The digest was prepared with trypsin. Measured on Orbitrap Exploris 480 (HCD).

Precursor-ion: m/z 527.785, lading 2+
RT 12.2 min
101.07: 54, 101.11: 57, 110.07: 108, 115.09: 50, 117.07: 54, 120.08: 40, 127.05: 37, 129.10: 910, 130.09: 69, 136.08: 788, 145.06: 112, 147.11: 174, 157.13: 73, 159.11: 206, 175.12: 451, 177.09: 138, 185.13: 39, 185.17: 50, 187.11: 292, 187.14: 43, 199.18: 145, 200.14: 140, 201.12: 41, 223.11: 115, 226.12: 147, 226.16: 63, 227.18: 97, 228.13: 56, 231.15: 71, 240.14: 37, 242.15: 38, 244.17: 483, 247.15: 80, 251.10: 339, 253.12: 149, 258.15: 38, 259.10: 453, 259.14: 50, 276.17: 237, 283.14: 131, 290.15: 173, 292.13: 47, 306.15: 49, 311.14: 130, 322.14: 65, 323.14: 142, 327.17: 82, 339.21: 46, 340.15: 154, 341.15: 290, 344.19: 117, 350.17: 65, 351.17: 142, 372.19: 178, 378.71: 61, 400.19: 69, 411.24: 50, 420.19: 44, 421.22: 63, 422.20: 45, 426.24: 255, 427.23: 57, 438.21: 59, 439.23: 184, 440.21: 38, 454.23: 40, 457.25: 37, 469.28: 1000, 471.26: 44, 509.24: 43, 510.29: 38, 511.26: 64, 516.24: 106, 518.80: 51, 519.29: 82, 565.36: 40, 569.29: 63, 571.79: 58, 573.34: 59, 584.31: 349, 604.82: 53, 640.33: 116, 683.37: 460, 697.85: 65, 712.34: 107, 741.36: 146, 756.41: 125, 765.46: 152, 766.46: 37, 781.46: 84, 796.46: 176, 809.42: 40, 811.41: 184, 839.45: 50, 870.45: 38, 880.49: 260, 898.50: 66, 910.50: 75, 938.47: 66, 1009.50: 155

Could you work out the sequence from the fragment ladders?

The 2+ precursor ion, m/z 527.785, has neutral mass 1053.555 Da.

y ions read from the C-terminal end; the starting point is water plus a proton (19.018):
y1 147.11: +128.09 = K
y2 244.17: +97.06 = P
y4 469.28: +225.11 = a gap that could be P + Q
y5 584.31: +115.03 = D
y6 683.37: +99.06 = V
y7 796.46: +113.09 = L/I
y8 910.50: +114.04 = N
Subtract the last y ion from the whole peptide (MH+): 144.06 = a gap that could be G + S

b series, read from the N-terminus, beginning at a proton (1.007):
b2 145.06: +144.05 = a gap that could be G + S
b3 259.10: +114.04 = N
b4 372.19: +113.09 = L/I

Together the steps give [144.05]NLVD[225.11]PK, with each open stretch written as its mass. I and L are not distinguished.

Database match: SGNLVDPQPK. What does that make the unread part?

144.05 = SG (calculated 144.053)
225.11 = PQ (calculated 225.111)
Its calculated mass is 1053.545 Da, and the precursor gives 1053.555.

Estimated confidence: very high, 99%
Explained peaks:
* 101.07 = Q immonium
* 101.11 = K immonium
* 117.07 = a2
* 127.05 = b2-H2O
* 129.10 = y1-H2O
* 130.09 = y1-NH3
* 145.06 = b2
* 147.11 = y1
* 226.16 = y2-H2O
* 244.17 = y2
* 259.10 = b3
* 344.19 = a4
* 372.19 = b4
* 454.23 = b5-NH3
* 469.28 = y4
* 584.31 = y5
* 683.37 = y6
* 796.46 = y7
* 910.50 = y8